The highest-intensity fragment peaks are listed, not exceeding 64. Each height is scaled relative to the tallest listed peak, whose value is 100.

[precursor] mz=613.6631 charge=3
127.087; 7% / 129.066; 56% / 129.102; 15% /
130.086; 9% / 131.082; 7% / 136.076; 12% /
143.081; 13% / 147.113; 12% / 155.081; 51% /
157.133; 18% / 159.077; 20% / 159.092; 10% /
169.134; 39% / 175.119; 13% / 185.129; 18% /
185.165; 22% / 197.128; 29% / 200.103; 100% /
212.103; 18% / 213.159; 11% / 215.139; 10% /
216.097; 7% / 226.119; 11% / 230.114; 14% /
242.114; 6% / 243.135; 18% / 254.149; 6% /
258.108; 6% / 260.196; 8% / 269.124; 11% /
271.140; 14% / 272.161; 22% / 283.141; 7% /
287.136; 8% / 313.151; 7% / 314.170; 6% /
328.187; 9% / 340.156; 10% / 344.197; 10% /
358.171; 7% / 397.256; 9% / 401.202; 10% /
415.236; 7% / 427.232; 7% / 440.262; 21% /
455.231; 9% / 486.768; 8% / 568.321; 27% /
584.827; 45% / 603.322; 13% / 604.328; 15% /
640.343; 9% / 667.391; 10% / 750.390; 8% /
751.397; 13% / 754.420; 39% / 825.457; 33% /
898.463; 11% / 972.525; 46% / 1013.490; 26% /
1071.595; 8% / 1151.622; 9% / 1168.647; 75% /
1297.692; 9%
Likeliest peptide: GAAASALEPVFASVGNHLK
Reliability: 99%
PTMs: none | Calculated monoisotopic mass: 1837.9686 Da | Error: -0.6 ppm | Intensity explained: 71% | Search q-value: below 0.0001 | From protein: Adventurous gliding motility protein AgmK (agmK, Q1D2V1) | Precursor neutral mass: 1837.967 Da | Order not shown by the fragments: G1-A2, A6-L7, G15-N16
Peak identities:
b2	129.066
y1-18	129.102
y1-17	130.086
AS-28 internal	131.082
AA internal	143.081
y1	147.113
AL-28 internal	157.133
AS internal	159.077
PV-28 internal	169.134
AL internal	185.129
PV internal	197.128
b3	200.103
AAS-18 internal	212.103
LE-28 internal	215.139
AAS internal	230.114
LE internal	243.135
SAL-18 internal	254.149
y2	260.196
b4	271.140
SAL internal	272.161
ALE internal	314.170
PVF internal	344.197
b5	358.171
y3	397.256
SALE internal	401.202
PVFA internal	415.236
y9^2	486.768
y5	568.321
y11^2	584.827
y12-18^2	640.343
y6	667.391
y7	754.420
y8	825.457
y9	972.525
y10	1071.595
y11-17	1151.622
y11	1168.647
y12	1297.692
Another precursor seems to contribute: VLDFFYPPAR, charge 2, m/z 612.82; its peaks: y1 175.119, b2 213.159, b3 328.187, y4 440.262, y5 603.322, y6 750.390

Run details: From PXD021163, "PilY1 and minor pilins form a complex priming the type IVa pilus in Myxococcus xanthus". Sample: Myxococcus xanthus DK 1622. The sample: strain: DK1622 derivative. Digestion of the proteins employed trypsin. What were the spectra measured on? Q Exactive.